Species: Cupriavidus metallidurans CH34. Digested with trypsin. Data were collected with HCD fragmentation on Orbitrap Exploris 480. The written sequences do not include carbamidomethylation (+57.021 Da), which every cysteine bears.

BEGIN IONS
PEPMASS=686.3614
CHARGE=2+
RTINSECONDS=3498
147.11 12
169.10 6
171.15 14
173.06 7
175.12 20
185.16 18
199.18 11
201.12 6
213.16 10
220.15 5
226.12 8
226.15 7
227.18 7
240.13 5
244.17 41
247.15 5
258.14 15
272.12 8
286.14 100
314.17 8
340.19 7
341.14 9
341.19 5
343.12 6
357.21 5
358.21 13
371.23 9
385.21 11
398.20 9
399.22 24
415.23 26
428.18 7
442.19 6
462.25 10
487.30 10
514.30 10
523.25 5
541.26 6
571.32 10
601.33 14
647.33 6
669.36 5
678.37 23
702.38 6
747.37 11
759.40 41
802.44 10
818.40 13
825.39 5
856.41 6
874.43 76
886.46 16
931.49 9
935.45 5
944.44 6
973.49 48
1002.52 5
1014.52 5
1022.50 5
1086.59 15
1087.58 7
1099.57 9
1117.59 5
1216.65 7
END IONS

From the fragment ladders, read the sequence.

Taking the precursor at m/z 686.3614 with its charge of 2+, we get a neutral mass of 1370.708 Da.

y ladder, read from the C-terminal end, beginning with water plus a proton (19.018):
y1 147.11: +128.09 = K
y2 244.17: +97.06 = P
y3 358.21: +114.04 = N
y4 415.23: +57.02 = G
y5 514.30: +99.07 = V
y6 601.33: +87.03 = S
y7 702.38: +101.05 = T
y8 759.40: +57.02 = G
y9 874.43: +115.03 = D
y10 973.49: +99.06 = V
y11 1086.59: +113.10 = L/I
Remainder from the last y ion to MH+: 285.13 = a gap that may be E + R (this step gives no order)

b ions in order from the N-terminus, measured from a proton (1.007):
b2 173.06: +172.05 = a gap that may be D + G (this step gives no order)
b3 286.14: +113.08 = L/I
b4 399.22: +113.08 = L/I

Reading, N- to C-terminus: [172.05 Da]LLVDGTSVGNPK (unresolved stretches are given as masses). L = Leu or Ile.

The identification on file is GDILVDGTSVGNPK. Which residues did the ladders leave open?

172.05 Da is GD, whose residues add up to 172.048.
The peptide's calculated mass is 1370.704 Da.

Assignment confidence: very high
Peak annotations: 286.14 is b(3), 874.43 is y(9), 973.49 is y(10), 759.40 is y(8), 244.17 is y(2), 415.23 is y(4), 399.22 is b(4), 185.16 is int LV-CO, 258.14 is a(3), 1086.59 is y(11), 601.33 is y(6), 358.21 is y(3), 147.11 is y(1), 199.18 is int IL-CO, 385.21 is int LVDG, 514.30 is y(5), 213.16 is int LV, 371.23 is a(4), 398.20 is y(4)-NH3, 272.12 is int VDG, 227.18 is int IL, 226.15 is y(2)-H2O, 173.06 is b(2), 702.38 is y(7), 856.41 is y(9)-H2O, 341.19 is y(3)-NH3